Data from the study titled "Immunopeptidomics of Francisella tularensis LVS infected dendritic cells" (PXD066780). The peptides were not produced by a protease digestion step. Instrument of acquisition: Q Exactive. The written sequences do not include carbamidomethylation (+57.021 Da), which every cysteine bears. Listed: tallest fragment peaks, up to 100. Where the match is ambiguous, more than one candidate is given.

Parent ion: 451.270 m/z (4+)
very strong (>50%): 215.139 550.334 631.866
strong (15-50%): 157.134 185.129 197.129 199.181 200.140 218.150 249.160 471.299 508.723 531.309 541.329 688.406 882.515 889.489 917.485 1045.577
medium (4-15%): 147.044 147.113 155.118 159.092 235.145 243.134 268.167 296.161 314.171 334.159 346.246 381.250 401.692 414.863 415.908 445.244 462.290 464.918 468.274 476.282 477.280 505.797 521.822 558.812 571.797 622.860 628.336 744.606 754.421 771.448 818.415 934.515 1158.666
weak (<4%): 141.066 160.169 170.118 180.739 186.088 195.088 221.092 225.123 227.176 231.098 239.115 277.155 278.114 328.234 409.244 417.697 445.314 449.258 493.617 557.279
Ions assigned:
y1: 147.113
y2: 218.150
y3: 346.246
y4: 445.314
y9 2+: 471.299
y10 2+: 521.822
y11 2+: 550.334
y12 2+: 631.866
y13 2+: 688.406
b2: 243.134
b3: 314.171
y2-H2O: 200.140
y3-H2O: 328.234
y9-H2O 2+: 462.290
y11-H2O 2+: 541.329
y12-H2O 2+: 622.860
b2-H2O: 225.123
b3-H2O: 296.161
b4-H2O: 409.244
a2: 215.139
int LA-CO: 157.134
int LA: 185.129
int LI-CO: 199.181
int YG: 221.092
int LI: 227.176
int IY-CO: 249.160
int IY: 277.155
Suggested sequence: ELALIYGTPRAATVKAK (99%)
PTMs: none
Chemical formula: C82H140N22O23
Theoretical neutral mass: 1801.0462 Da
Intensity explained: 61%
Backbone bonds with an ion: 11 of 16
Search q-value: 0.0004
Neutral mass: 1801.051 Da